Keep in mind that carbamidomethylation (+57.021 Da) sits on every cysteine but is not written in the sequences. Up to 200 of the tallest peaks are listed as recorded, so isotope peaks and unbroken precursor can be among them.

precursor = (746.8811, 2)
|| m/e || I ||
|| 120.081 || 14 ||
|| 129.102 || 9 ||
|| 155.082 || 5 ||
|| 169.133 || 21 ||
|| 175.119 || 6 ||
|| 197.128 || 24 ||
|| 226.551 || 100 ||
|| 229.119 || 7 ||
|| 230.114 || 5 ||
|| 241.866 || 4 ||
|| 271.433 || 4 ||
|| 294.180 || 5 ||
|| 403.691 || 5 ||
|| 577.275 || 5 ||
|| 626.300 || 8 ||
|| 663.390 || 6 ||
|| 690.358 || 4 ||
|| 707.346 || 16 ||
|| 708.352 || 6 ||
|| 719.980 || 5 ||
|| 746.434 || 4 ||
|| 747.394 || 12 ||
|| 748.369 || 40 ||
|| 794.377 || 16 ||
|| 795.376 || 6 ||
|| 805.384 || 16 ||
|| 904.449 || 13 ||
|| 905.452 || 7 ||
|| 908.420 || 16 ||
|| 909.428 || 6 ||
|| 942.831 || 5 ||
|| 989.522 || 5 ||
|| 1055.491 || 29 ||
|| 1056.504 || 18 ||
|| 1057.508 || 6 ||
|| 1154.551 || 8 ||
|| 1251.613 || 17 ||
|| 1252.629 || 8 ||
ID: AGIPVFNSPFSNSR [confident]
Elemental formula: C67H101N19O20
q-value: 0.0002
Precursor neutral mass: 1491.748 Da
Explained peaks: 175.119 y1, 707.346 y6, 794.377 y7, 908.420 y8, 1055.491 y9, 1154.551 y10, 1251.613 y11, 626.300 y11²⁺, 120.081 imm(F), 708.352 y6 M+1, 795.376 y7 M+1, 909.428 y8 M+1, 1056.504 y9 M+1, 1057.508 y9 M+2

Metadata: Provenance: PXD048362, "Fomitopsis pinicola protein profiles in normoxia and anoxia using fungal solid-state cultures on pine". Organism: Fomitopsis pinicola. The protein sample was treated with trypsin for digestion. MS instrument: Orbitrap Exploris 480.